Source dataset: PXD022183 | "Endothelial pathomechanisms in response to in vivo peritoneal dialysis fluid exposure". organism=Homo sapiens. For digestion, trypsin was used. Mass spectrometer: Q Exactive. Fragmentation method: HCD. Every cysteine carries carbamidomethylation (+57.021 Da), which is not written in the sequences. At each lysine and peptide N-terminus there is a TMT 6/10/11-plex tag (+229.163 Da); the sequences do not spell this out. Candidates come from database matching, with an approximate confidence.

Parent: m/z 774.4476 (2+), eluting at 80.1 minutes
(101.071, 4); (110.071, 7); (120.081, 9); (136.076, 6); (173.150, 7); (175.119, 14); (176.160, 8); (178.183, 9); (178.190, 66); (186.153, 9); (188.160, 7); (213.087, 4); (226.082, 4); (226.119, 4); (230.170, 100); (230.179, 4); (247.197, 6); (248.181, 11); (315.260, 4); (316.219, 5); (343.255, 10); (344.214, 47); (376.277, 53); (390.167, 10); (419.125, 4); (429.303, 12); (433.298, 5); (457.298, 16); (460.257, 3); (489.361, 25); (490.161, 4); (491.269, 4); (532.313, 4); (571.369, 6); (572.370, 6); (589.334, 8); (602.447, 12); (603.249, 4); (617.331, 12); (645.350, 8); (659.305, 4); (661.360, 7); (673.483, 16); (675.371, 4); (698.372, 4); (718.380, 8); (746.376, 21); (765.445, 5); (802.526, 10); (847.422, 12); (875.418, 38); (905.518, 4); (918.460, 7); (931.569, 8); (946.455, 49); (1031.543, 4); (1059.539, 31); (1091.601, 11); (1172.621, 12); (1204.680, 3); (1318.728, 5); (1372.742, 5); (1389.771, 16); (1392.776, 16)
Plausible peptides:
- NLCEEALLK, confident, 99%
Formula: C62[13C]8H120N14[15N]2O20S
Theoretical neutral mass: 1546.8795 Da
Precursor error: +0.8 ppm
Matched intensity: 64%
Bond coverage: 8 of 8
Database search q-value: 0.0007
Protein: Armadillo repeat-containing protein 1 (ARMC1, Q9NVT9)
Organism: Homo sapiens
Assignments: {"whole tag": 230.17, "a1+": 316.22, "b1+": 344.21, "y1+": 376.28, "int. CEE": 419.13, "a2+": 429.30, "b2+": 457.30, "y2+": 489.36, "int. CEEA": 490.16, "a3+": 589.33, "y3+": 602.45, "b3+": 617.33, "y4+": 673.48, "a4+": 718.38, "b4+": 746.38, "prec-H2O++": 765.45, "y5+": 802.53, "a5+": 847.42, "b5+": 875.42, "a6+": 918.46, "y6+": 931.57, "b6+": 946.46, "a7+": 1031.54, "b7+": 1059.54, "y7+": 1091.60, "b8+": 1172.62, "y8+": 1204.68}